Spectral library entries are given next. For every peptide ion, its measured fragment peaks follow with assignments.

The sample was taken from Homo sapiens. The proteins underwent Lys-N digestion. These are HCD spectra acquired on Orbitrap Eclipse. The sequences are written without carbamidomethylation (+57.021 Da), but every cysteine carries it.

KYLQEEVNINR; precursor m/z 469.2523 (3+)
129.1018/100;
516.2866/98 "y4";
615.3577/30 "y5";
120.0808/30;
791.3997/25 "b6";
402.2447/20 "y3";
229.0247/19;
499.2650/18 "y4-NH3";
175.1190/18 "y1";
133.0603/17;
289.1623/17 "y2";
662.3517/14 "b5";
616.3523/13;
141.1022/13;
272.1346/13 "y2-NH3";
197.1652/13;
156.0767/13;
342.2144/12;
529.2731/12;
527.2515/11;
483.2528/11;
241.0820/11;
726.4547/11;
136.0756/10 "immonium Y";
596.3356/10;
630.3173/10 "y10-H2O²⁺";
773.3921/10 "b6-H2O";
352.1157/10;
883.4314/9;
441.2762/9;
744.4087/9 "y6";
533.3022/8 "b4";
500.2520/8;
240.1341/8;
542.8058/8;
130.0501/8;
463.2714/8;
574.3109/8;
166.0868/8;
212.1382/8;
582.3105/8;
229.0509/7;
141.5706/7;
183.1491/7;
333.9619/7;
401.1733/7;
261.9697/7;
1225.0773/7
Reliability: 0.99

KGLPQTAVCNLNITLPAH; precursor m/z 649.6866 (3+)
324.1659/100 "y3";
156.0764/54 "y1";
795.4702/46 "b8";
1069.5435/32 "b10";
696.4014/30 "b7";
538.2983/28 "y5";
765.4208/24 "y7";
129.1019/21;
437.2513/18 "y4";
651.3829/17 "y6";
133.0430/15 "immonium C(cam)";
955.5043/14 "b9";
275.0805/12 "internal CN";
200.1391/11 "internal NL-CO";
120.0804/11;
339.6990/10 "b7-H2O²⁺";
697.3938/10;
228.1345/10 "internal NL";
625.3652/9 "b6";
864.4942/9;
299.2074/8 "b3";
227.1139/8 "y2";
591.8201/7 "b11²⁺";
304.1824/7 "b6-H2O²⁺";
748.3945/7 "y7-NH3";
524.3166/6 "b5";
658.3381/6;
497.2718/6 "internal PQTAV";
607.3549/6 "b6-H2O";
311.1697/6;
1002.9083/5;
306.1566/5 "y3-H2O";
141.1026/5 "b3-H2O²⁺";
1182.6395/5 "b11";
226.1185/5 "internal PQ";
1003.4368/5;
679.3849/5 "b7-NH3";
136.0757/4;
1052.5210/4 "b10-NH3";
324.1172/4;
485.1801/4;
1296.6709/4 "b12";
975.5355/4 "y9-NH3";
169.0971/4 "b2-NH3";
799.4365/4;
768.5059/4;
348.7055/4 "b7²⁺";
229.0139/4;
767.4570/4;
186.1239/3 "b2";
592.8149/3;
261.9717/3;
229.0438/3;
884.4352/3;
770.3896/3;
842.4434/3;
862.4786/3;
778.4372/3 "b8-NH3";
440.1579/3;
388.1624/3 "internal CNL";
424.2510/3;
957.4905/3;
535.2842/3;
731.3795/3
Reliability: 0.99